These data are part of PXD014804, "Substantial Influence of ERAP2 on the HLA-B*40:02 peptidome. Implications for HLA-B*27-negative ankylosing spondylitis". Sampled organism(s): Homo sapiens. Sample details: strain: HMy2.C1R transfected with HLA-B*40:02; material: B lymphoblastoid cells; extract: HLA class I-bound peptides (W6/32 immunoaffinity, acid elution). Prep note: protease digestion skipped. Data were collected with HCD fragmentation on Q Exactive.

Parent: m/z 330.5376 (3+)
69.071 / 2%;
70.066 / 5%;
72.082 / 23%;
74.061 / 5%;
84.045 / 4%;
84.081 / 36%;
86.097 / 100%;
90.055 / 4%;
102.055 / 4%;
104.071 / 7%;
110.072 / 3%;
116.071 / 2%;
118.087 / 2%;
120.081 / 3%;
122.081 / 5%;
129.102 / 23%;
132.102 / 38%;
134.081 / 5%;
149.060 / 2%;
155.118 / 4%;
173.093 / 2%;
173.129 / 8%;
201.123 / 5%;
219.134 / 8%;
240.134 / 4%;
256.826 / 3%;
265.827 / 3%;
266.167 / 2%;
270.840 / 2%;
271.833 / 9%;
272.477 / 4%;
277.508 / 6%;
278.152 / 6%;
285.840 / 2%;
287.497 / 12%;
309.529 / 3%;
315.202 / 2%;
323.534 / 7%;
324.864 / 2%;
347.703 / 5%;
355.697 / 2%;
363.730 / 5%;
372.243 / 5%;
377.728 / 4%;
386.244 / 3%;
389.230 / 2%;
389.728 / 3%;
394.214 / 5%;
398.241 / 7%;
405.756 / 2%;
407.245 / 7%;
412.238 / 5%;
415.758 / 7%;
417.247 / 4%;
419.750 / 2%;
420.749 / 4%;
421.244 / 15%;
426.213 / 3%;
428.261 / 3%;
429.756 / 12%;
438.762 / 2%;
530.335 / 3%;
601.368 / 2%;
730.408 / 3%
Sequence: KEKGKSISL (confidence 0.90)
Modifications: none
Precursor mass error: -0.7 ppm
Intensity explained: 49%
Cleavages seen: 3 of 8
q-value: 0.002
Organism: Homo sapiens
Measured neutral mass: 988.591 Da
Residues the ladder does not order: K1-K3, G4-I7
Assigned peaks: 84.05 = imm E-H2O | 84.08 = imm K-NH3 | 86.10 = imm L/I | 102.06 = imm E | 132.10 = y1 | 201.12 = y2-H2O | 219.13 = y2 | 240.13 = b2-H2O | 324.86 = prec-NH3 3+ | 377.73 = b7-NH3 2+ | 386.24 = b3 | 420.75 = b8-H2O 2+ | 421.24 = b8-NH3 2+ | 429.76 = b8 2+